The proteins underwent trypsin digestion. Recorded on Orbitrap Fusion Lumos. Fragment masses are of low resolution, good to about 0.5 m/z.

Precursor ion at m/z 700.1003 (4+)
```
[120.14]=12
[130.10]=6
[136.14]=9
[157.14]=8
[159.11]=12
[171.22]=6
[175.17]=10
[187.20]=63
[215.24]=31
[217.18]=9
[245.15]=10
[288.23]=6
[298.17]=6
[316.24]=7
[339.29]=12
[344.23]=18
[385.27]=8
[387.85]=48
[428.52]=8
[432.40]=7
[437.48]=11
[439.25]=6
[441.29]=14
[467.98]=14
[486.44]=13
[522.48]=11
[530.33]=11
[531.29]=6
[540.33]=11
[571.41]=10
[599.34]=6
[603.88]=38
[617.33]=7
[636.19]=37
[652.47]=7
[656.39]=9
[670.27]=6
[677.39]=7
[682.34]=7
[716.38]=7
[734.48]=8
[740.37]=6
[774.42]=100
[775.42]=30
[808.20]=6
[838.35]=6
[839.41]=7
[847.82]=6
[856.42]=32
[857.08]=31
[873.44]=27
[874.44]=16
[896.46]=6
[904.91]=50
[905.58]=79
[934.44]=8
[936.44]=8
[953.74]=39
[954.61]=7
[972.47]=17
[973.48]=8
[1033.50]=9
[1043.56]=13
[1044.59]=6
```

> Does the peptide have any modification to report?
No.

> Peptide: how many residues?
Number of residues: 24.

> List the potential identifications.
TLEWSTSSPPPFYNFAVVPHVHER
Certainty: high

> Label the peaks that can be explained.
175.17,y1
441.29,y3
540.33,y4
677.39,y5
339.29,y5++
774.42,y6
387.85,y6++
873.44,y7
437.48,y7++
972.47,y8
1043.56,y9
522.48,y9++
734.48,y12++
808.20,y13++
856.42,y14++
571.41,y14+++
904.91,y15++
603.88,y15+++
953.74,y16++
636.19,y16+++
215.24,b2
344.23,b3
530.33,b4
617.33,b5
157.14,y1-H2O
599.34,b5-H2O
187.20,a2
316.24,a3
120.14,imm. F
136.14,imm. Y
159.11,imm. W
775.42,y6 13C
973.48,y8 13C
1044.59,y9 13C

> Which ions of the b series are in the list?
b2, b3, b4 and b5.